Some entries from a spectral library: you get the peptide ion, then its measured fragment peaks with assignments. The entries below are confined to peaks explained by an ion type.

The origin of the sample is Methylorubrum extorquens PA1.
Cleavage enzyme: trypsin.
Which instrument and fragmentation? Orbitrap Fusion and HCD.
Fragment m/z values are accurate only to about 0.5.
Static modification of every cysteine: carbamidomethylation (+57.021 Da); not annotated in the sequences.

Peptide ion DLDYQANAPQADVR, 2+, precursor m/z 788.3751
* [136.1, 280] imm Y
* [175.2, 142] y1
* [201.1, 489] a2
* [229.0, 231] b2
* [274.2, 673] y2
* [344.1, 708] b3
* [389.2, 217] y3
* [479.3, 117] a4
* [635.3, 85] b5
* [685.5, 999] y6
* [706.2, 116] b6
* [756.5, 361] y7
* [757.4, 156] y7+i
* [870.6, 425] y8
* [871.5, 190] y8+i
* [891.4, 152] b8
* [892.5, 94] b8+i
* [941.6, 655] y9
* [1069.5, 149] y10
ID confidence: 0.99